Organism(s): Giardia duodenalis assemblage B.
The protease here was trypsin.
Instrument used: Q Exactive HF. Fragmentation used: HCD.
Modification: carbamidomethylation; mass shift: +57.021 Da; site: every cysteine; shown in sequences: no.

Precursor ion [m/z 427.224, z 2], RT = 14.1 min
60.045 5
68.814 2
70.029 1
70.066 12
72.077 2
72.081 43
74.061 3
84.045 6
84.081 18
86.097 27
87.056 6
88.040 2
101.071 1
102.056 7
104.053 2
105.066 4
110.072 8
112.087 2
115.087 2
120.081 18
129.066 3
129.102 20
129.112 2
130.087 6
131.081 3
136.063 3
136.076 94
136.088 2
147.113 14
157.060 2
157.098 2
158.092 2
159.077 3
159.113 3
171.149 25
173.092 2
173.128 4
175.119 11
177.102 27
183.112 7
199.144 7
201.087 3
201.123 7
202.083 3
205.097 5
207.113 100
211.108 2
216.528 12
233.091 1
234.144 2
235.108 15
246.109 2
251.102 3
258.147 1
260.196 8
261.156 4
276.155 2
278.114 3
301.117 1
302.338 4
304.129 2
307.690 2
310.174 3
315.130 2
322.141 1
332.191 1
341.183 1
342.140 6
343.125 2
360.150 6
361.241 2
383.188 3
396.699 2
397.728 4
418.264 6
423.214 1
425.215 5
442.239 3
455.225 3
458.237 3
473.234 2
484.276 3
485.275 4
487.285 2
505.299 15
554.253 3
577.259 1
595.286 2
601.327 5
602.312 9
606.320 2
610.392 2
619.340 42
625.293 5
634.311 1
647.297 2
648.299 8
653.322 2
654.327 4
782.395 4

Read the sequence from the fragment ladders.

Precursor m/z 427.224, charge 2+, neutral mass 852.433 Da.

Reading the y ions from the C-terminus, with water plus a proton (19.018) as the start:
y1 147.113: +128.095 = K
y2 260.196: +113.083 = L/I
y3 361.241: +101.045 = T
y4 418.264: +57.023 = G
y5 505.299: +87.035 = S
y6 619.340: +114.041 = N
Whole peptide (MH+) minus the last y ion: 234.10 = a gap consistent with A + Y, or F + S, or H + P

What the steps support is {234.10}NSGTLK; they leave the rest open. Read L as L or I.

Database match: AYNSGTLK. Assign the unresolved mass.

AY accounts for the 234.10 gap (calc. 234.100).
Peptide mass: 852.434 Da (calculated).

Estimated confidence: near certain, 99%
Labelled peaks: imm S at 60.045, imm T at 74.061, imm K-NH3 at 84.081, imm L/I at 86.097, imm N at 87.056, y1-H2O at 129.102, y1-NH3 at 130.087, internal GT-CO at 131.081, imm Y at 136.076, y1 at 147.113, internal GT at 159.077, y4-NH3^2 at 201.123, internal NS at 202.083, a2 at 207.113, b2 at 235.108, internal SGT at 246.109, y2 at 260.196, internal YN at 278.114, y6^2 at 310.174, internal NSGT at 360.150, y3 at 361.241, y7-NH3^2 at 383.188, y4 at 418.264, y5-H2O at 487.285, y5 at 505.299, y6-H2O at 601.327, y6-NH3 at 602.312, y6 at 619.340